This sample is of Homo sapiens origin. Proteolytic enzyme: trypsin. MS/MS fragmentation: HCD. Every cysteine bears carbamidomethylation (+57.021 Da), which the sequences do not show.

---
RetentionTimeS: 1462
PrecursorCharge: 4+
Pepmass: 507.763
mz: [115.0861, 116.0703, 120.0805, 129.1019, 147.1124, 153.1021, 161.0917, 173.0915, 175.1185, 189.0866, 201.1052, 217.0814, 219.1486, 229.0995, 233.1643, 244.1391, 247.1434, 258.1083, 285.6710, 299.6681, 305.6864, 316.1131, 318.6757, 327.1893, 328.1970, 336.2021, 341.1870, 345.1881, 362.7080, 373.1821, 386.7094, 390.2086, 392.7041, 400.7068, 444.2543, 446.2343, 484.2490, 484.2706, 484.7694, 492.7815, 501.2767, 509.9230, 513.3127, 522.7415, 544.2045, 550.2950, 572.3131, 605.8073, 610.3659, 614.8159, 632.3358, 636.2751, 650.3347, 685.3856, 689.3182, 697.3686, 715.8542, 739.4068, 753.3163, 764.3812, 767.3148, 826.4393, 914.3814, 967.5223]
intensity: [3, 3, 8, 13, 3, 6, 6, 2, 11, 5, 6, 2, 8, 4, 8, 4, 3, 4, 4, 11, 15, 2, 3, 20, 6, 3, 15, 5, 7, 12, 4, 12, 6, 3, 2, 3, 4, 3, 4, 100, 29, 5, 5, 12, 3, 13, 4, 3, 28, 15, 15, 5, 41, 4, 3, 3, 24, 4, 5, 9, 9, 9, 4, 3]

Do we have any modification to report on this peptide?
Negative.

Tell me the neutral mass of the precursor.
2027.023 Da, the result of (m/z minus 1.00728) times 4.

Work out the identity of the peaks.
y9^2: 492.78
y12^2: 650.33
b4: 501.28
y13^2: 715.85
y11^2: 614.82
y6: 632.34
y10^2: 550.30
b3: 373.18
b9^2: 522.74
y1: 175.12
b5^2: 299.67
y14^2: 764.38
internal PM-28: 201.11
a3: 345.19
y14^3: 509.92
internal SE-28: 189.09
internal PM: 229.10
b2: 244.14
b4-17: 484.25
y9-17: 967.52
y11-18^2: 605.81
internal PMAED: 544.20
b7^2: 400.71
y9-17^2: 484.27
internal SE: 217.08
y8^2: 444.25
internal AED: 316.11

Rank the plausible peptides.
RSEKPMAEDPVRPSSSVR
Conf.: 0.99

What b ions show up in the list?
b2, b3, b4, b5, b7 and b9.

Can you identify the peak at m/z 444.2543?
Peak at m/z 444.2543, assigned y8^2: the last 8 residues (VRPSSSVR), charge 2+.